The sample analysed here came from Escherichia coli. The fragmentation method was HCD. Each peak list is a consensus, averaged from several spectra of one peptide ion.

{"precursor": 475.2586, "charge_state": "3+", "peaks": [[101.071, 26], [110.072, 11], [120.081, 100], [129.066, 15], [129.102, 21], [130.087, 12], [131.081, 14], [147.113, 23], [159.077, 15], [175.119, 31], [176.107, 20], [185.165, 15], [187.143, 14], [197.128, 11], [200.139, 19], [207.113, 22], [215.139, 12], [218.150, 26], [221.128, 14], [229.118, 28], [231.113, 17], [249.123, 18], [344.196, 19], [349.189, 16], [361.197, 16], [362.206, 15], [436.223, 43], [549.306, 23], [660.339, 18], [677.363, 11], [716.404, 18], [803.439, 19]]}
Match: FTLVSAQQLSMAK - 0.99
Modifications: none
Theoretical neutral mass: 1422.7541 Da
Explained intensity: 71%
Bond coverage: 8 of 12
Organism: Escherichia coli
Fragment matches:
101.071 → Q immonium
120.081 → F immonium
129.102 → y1-H2O
130.087 → y1-NH3
131.081 → int(SA-CO)
147.113 → y1
159.077 → int(SA)
187.143 → int(TL-CO)
197.128 → int(TL-H2O)
200.139 → y2-H2O
215.139 → int(TL)
218.150 → y2
221.128 → a2
231.113 → b2-H2O
249.123 → b2
344.196 → b3-H2O
349.189 → y3
362.206 → b3
436.223 → y4
549.306 → y5
660.339 → y6-NH3
677.363 → y6